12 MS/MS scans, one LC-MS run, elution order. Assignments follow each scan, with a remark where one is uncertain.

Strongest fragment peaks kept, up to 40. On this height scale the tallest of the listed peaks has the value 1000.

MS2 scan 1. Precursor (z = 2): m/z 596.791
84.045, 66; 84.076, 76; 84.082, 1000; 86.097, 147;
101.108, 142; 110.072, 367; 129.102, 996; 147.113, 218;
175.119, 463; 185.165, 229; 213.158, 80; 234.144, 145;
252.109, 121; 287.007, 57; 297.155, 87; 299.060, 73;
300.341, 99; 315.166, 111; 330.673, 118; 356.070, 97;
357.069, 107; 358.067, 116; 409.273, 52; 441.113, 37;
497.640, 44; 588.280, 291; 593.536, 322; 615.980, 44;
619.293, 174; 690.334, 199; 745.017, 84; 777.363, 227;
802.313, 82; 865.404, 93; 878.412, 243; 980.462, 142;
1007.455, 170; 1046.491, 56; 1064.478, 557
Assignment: KGETSAANMQR (prob. 0.99)
Identified fragments: 175.119 y1, 619.293 y5, 690.334 y6, 777.363 y7, 878.412 y8, 1007.455 y9, 1064.478 y10, 315.166 b3, 297.155 b3-H2O, 101.108 a1, 588.280 parent-NH3++, 84.045 immonium E-H2O, 84.082 immonium K-NH3

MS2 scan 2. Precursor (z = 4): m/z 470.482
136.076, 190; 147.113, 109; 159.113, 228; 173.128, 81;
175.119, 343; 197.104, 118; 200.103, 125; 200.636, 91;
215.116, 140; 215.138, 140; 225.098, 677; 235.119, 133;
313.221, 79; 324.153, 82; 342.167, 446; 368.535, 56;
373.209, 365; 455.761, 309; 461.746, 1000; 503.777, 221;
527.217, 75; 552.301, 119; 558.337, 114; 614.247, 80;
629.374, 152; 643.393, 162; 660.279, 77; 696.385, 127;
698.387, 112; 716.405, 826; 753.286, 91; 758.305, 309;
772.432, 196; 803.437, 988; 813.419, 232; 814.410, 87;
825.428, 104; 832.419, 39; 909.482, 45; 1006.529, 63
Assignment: EDGRSSSGPPHETAAPKR (prob. 0.90)
Identified fragments: 175.119 y1, 200.636 y3++, 643.393 y6, 215.138 y6+++, 772.432 y7, 909.482 y8, 1006.529 y9, 503.777 y9++, 552.301 y10++, 368.535 y10+++, 527.217 b5-H2O, 614.247 b6-H2O, 758.305 b8-H2O, 660.279 b13-H2O++

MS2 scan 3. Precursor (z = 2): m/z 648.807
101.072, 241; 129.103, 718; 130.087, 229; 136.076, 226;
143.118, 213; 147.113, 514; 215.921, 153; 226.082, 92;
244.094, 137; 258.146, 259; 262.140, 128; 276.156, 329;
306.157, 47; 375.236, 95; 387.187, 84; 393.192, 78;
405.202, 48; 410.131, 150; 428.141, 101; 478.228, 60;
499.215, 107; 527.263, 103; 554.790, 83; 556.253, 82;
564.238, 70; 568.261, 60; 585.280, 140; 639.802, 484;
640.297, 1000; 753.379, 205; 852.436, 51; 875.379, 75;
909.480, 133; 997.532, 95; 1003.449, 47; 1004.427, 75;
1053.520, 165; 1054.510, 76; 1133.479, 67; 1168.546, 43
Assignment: QDGSGVKGYEEK (prob. 0.99)
Identified fragments: 147.113 y1, 276.156 y2, 405.202 y3, 568.261 y4, 753.379 y6, 852.436 y7, 909.480 y8, 1053.520 y10, 527.263 y10++, 1168.546 y11, 244.094 b2, 129.103 y1-H2O, 130.087 y1-NH3, 258.146 y2-H2O, 387.187 y3-H2O, 226.082 b2-H2O, 428.141 b5-NH3, 875.379 b9-NH3, 1003.449 b10-H2O, 1004.427 b10-NH3, 1133.479 b11-NH3, 101.072 a1, 639.802 parent-H2O++, 640.297 parent-NH3++, 478.228 internal-KGYE, 136.076 immonium Y

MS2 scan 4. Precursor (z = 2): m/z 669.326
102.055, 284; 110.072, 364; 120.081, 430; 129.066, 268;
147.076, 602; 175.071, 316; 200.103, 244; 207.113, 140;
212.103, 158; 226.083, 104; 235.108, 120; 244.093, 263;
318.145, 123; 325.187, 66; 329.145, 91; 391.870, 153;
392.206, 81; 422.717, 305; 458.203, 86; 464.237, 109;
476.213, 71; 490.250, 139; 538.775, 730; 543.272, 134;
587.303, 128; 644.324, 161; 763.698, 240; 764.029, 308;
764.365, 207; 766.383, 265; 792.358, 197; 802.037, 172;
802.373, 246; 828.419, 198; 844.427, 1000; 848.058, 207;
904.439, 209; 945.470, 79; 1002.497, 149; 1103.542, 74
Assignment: FSTGTPSNSVNAR (prob. 0.90)
Identified fragments: 844.427 y8, 422.717 y8++, 945.470 y9, 1002.497 y10, 1103.542 y11, 235.108 b2, 792.358 b8, 464.237 y9-H2O++, 543.272 y11-H2O++, 318.145 b3-H2O, 476.213 b5-H2O, 207.113 a2, 120.081 immonium F

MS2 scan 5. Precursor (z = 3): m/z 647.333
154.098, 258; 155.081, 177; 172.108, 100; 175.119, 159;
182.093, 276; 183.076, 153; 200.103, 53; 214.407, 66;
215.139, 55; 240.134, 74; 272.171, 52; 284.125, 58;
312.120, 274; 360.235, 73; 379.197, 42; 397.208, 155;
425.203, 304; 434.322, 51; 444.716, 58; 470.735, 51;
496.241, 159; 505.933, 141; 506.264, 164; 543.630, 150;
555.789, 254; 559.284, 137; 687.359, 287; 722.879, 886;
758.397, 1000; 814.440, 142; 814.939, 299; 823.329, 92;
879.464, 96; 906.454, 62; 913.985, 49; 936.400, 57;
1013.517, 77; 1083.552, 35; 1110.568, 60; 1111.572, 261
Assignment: (pyro)-QAELAAQKAREEEERAK (prob. 0.90)
Identified fragments: 559.284 y9++, 687.359 y11++, 722.879 y12++, 758.397 y13++, 814.939 y14++, 543.630 y14+++, 879.464 y15++, 183.076 b2, 312.120 b3, 425.203 b4, 496.241 b5, 155.081 a2, 284.125 a3, 397.208 a4, 172.108 internal-AQ-CO, 200.103 internal-AQ

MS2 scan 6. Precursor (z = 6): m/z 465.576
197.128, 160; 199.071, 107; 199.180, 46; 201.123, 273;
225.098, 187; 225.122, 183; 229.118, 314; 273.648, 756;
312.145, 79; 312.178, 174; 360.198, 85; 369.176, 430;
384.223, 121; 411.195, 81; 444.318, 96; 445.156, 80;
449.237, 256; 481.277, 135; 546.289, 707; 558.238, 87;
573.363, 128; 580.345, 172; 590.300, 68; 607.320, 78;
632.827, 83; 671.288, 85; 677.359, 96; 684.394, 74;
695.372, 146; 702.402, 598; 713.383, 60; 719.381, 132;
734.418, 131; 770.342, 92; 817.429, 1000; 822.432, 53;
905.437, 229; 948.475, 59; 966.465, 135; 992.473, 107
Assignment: ESIPAKSPVPGVDPVVSHSPFDPHHR (prob. 0.60) / another sequence or form (prob. 0.40)
Identified fragments: 312.178 y2, 449.237 y3, 225.122 y3++, 546.289 y4, 273.648 y4++, 905.437 y7, 992.473 y8, 713.383 b7, 199.071 b2-H2O, 695.372 b7-H2O, 369.176 internal-PGVD, 384.223 internal-PAKS, 481.277 internal-PAKSP, 580.345 internal-PAKSPV, 607.320 internal-PVVSHS

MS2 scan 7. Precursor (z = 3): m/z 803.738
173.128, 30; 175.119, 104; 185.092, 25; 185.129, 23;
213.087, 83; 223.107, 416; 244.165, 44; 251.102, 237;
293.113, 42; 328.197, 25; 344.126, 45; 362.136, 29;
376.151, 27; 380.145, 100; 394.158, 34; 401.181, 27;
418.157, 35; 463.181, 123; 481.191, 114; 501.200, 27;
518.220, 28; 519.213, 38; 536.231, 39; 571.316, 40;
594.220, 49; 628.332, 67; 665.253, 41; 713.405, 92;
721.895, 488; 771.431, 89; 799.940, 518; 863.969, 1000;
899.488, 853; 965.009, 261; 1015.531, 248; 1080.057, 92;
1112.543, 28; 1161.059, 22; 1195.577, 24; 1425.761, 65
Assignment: SYETMAGAGVPFSANGRPLASGIR (prob. 0.90)
Identified fragments: 175.119 y1, 721.895 y14++, 771.431 y15++, 799.940 y16++, 863.969 y18++, 899.488 y19++, 965.009 y20++, 1015.531 y21++, 1080.057 y22++, 251.102 b2, 380.145 b3, 481.191 b4, 328.197 y3-NH3, 1425.761 y14-NH3, 362.136 b3-H2O, 463.181 b4-H2O, 594.220 b5-H2O, 665.253 b6-H2O, 223.107 a2, 185.129 internal-LA, 293.113 internal-YE, 376.151 internal-YET-H2O, 394.158 internal-YET

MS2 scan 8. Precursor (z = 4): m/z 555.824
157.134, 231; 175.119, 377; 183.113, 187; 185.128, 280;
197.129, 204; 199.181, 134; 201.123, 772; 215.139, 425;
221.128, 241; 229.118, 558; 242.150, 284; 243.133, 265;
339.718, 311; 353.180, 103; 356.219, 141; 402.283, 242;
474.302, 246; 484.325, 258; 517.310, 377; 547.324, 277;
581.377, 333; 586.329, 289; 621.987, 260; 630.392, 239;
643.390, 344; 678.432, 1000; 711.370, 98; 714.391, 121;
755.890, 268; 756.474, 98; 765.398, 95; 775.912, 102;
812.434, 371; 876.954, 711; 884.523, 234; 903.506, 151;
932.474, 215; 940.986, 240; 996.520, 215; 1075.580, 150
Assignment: TSLQTSSTRIPGSIIPPPLVR (prob. 0.90)
Identified fragments: 175.119 y1, 484.325 y4, 581.377 y5, 678.432 y6, 339.718 y6++, 1075.580 b10

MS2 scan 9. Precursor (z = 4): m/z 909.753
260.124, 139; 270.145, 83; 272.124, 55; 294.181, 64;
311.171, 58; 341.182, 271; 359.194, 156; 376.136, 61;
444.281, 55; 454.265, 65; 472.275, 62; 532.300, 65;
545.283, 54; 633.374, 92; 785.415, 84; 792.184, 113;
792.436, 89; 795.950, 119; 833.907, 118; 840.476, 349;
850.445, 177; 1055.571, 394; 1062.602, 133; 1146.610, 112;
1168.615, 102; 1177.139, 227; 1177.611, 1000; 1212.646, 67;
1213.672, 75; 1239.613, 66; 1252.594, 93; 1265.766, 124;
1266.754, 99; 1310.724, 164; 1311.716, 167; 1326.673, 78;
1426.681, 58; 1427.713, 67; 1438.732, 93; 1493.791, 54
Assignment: SISALPVNPHPVPPRGPTDLPPMPVTKPIQMVPR (prob. 0.60) / another sequence or form (prob. 0.40)
Identified fragments: 840.476 y7, 633.374 y11++, 795.950 y14++, 1212.646 y22++, 1310.724 y24++, 1055.571 y29+++, 359.194 b4, 472.275 b5, 270.145 b3-H2O, 341.182 b4-H2O, 454.265 b5-H2O, 1177.139 b23-H2O++, 1177.611 b23-NH3++, 444.281 a5, 294.181 internal-PVP, 311.171 internal-PVN, 545.283 internal-PVNPH

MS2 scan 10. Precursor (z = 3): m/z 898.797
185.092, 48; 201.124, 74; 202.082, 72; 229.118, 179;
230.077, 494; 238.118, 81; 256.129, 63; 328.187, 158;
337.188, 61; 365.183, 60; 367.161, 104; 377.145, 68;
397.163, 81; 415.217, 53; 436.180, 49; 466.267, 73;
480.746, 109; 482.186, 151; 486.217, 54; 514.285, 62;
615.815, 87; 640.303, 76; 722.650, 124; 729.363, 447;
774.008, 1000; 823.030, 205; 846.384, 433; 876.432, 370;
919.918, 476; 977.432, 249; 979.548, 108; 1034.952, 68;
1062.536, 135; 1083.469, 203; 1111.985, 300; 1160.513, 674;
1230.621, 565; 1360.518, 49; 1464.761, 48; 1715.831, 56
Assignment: VEVVSPATPVPSETAPASVFPQNGSAR (prob. 0.90)
Identified fragments: 729.363 y7, 365.183 y7++, 876.432 y8, 1062.536 y10, 1230.621 y12, 615.815 y12++, 1715.831 y17, 229.118 b2, 328.187 b3, 514.285 b5, 979.548 b10, 1464.761 b15, 201.124 a2, 238.118 internal-SPA-H2O, 256.129 internal-SPA, 415.217 internal-EVVS, 466.267 internal-PATPV, 486.217 internal-PSETA

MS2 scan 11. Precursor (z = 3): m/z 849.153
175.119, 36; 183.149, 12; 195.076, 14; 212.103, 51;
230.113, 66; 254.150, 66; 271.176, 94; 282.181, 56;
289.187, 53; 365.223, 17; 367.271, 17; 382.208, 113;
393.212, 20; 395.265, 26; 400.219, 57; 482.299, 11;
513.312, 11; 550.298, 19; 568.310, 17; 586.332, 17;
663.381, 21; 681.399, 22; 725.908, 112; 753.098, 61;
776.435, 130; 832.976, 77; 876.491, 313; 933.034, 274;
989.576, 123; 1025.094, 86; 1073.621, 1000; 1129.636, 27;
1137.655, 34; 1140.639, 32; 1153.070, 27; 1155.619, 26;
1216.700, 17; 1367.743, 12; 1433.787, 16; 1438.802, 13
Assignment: LGTQPALLSITPGRPSGSSVLGPLAR (prob. 0.99)
Identified fragments: 175.119 y1, 513.312 y5, 1140.639 y12, 725.908 y15++, 776.435 y16++, 832.976 y17++, 876.491 y18++, 933.034 y19++, 989.576 y20++, 1025.094 y21++, 1073.621 y22++, 1137.655 y23++, 400.219 b4, 568.310 b6, 681.399 b7, 1433.787 y15-NH3, 254.150 b3-H2O, 382.208 b4-H2O, 550.298 b6-H2O, 663.381 b7-H2O, 212.103 internal-TQ-H2O, 230.113 internal-TQ, 282.181 internal-PAL, 395.265 internal-PALL, 482.299 internal-PALLS

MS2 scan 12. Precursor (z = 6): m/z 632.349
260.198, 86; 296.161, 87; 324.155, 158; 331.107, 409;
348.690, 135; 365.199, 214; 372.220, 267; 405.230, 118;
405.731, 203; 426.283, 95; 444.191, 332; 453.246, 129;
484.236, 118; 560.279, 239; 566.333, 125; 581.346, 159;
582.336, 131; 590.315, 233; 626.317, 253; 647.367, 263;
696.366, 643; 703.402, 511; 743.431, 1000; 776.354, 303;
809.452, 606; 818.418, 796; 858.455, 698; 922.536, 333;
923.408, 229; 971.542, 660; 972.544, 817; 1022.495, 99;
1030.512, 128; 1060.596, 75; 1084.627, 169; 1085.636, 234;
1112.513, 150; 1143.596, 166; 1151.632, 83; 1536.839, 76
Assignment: FSEIPQRLHALLMPPEPIIINHVISVDPNDQKK (prob. 0.90)
Identified fragments: 365.199 y6++, 1030.512 y9, 1143.596 y10, 858.455 b7, 971.542 b8, 590.315 b10++, 703.402 b12++, 1536.839 b13, 324.155 internal-PPE
Probably co-isolated: DIKPQNLLLDPDTAVLK, 3+, precursor 631.69. Ions: 260.198 y2, 696.366 b6, 743.431 y7, 809.452 b7, 922.536 b8, 1084.627 y10

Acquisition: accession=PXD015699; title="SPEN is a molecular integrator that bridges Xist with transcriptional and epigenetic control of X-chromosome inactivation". The sample derives from Mus musculus. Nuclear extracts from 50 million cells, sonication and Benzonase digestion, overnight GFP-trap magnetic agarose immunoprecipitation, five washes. The enzyme used for digestion was trypsin. Acquisition details: instrument Q Exactive HF-X, fragmentation HCD.